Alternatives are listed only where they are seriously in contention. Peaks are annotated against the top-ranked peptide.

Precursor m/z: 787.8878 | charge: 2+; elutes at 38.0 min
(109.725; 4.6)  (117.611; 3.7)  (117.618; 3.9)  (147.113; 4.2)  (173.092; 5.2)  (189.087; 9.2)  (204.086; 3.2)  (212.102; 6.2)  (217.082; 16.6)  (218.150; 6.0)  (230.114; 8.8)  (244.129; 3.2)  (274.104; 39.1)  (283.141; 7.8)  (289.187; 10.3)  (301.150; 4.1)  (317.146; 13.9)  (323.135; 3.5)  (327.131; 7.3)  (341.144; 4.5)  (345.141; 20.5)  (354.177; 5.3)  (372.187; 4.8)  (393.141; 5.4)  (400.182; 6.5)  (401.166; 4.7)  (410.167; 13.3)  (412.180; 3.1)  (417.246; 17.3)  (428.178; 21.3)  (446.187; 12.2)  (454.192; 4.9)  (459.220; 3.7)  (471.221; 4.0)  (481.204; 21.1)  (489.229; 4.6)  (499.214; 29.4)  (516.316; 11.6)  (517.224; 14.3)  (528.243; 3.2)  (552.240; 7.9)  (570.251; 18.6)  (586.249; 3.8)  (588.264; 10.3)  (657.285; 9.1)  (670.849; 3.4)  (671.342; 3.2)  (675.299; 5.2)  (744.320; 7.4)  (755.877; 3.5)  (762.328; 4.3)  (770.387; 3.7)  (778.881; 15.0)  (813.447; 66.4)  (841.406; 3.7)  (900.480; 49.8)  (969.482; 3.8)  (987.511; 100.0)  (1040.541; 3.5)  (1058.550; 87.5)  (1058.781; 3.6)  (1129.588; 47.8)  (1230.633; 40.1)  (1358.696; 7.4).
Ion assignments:
147.113: y1
218.150: y2
289.187: y3
417.246: y5
516.316: y6
813.447: y9
900.480: y10
987.511: y11
1058.550: y12
1129.588: y13
1230.633: y14
1358.696: y16
217.082: b2
274.104: b3
345.141: b4
446.187: b5
517.224: b6
588.264: b7
675.299: b8
762.328: b9
1040.541: y12-H2O
670.849: y16-H2O²⁺
671.342: y16-NH3²⁺
327.131: b4-H2O
428.178: b5-H2O
499.214: b6-H2O
570.251: b7-H2O
657.285: b8-H2O
744.320: b9-H2O
189.087: a2
317.146: a4
489.229: a6
778.881: parent-H2O²⁺
173.092: internal AT
212.102: internal GAT-H2O
230.114: internal GAT
244.129: internal ATA
301.150: internal GATA
Putative peptide: SEGATAASSPAEVGAAAK - 99%
Modifications: none; Intensity explained: 84%; Bond coverage: 13 of 17; Neutral mass: 1573.761 Da; Residues the ladder does not order: S1-E2, P10-E12, G14-A15

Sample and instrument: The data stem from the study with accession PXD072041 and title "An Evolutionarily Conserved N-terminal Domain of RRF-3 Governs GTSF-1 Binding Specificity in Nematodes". The study covers Caenorhabditis briggsae and Pristionchus pacificus. Sample conditions: material: whole animals (gravid adults); genotype: wild type; treatment: IgG control (rabbit IgG); time: adult; extract: immunoprecipitation. Protease: trypsin. MS/MS on Q Exactive Plus, fragmentation by HCD.